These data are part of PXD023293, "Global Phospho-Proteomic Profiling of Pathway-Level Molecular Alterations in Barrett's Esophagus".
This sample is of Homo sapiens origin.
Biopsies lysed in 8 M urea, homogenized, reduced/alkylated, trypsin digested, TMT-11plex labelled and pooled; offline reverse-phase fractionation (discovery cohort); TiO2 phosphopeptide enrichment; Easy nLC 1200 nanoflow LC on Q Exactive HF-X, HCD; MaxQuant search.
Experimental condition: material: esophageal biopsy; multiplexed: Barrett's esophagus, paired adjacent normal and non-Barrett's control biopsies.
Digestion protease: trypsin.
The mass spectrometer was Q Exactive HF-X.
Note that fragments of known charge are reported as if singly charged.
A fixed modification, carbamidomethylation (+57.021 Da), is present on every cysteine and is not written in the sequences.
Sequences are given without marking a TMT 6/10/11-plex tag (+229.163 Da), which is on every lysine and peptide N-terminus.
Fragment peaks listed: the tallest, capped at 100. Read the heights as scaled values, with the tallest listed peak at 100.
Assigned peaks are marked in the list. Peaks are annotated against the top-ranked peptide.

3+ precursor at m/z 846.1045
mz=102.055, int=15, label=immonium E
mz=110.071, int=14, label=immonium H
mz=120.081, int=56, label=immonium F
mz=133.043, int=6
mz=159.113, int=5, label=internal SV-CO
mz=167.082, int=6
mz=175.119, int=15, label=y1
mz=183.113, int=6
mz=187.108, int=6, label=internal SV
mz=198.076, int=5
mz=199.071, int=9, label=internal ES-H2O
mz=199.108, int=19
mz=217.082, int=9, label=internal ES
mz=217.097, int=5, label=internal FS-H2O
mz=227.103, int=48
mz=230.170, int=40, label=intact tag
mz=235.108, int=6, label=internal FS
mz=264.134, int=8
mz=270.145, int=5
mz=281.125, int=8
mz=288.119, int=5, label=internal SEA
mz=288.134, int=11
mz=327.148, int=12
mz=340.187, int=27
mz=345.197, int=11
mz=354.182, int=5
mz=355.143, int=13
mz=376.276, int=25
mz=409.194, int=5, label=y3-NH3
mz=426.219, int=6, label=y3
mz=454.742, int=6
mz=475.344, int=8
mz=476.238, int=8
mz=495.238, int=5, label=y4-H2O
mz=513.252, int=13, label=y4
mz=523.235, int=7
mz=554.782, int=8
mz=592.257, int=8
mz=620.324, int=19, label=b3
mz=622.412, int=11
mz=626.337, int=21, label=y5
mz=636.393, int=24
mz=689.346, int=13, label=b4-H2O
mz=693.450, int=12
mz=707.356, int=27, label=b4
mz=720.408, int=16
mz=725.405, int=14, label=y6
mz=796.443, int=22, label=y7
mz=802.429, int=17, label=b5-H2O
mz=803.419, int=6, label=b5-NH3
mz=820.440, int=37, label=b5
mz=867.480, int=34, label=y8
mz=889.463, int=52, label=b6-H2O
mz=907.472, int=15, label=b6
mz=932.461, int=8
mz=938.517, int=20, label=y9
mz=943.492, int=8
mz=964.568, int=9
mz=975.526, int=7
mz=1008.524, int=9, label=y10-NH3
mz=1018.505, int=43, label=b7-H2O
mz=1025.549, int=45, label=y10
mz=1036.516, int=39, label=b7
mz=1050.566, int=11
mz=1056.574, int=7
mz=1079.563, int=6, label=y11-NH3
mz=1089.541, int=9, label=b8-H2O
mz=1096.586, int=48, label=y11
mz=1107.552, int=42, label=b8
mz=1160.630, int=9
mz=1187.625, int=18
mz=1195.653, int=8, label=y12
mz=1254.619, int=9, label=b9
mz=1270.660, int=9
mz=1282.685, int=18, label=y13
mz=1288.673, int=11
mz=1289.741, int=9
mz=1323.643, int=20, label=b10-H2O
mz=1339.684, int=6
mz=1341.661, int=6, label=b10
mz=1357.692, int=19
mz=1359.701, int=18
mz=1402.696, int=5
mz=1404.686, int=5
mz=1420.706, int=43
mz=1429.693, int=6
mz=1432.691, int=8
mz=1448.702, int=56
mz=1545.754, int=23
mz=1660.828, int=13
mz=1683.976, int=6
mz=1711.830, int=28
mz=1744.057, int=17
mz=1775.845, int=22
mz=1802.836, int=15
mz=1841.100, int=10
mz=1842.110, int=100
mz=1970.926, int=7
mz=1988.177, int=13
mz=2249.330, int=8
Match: NFESLSEAFSVASAAAVLSHNR
Posterior probability: 99%
Close rivals: none in contention
Modified residues: only the fixed ones; Molecular formula: C108[13C]4H175N30[15N]O36; Backbone bonds with an ion: 18 of 21; Species: Homo sapiens; Observed mass: 2535.292 Da; Order taken from the database: N1-E3, H20-N21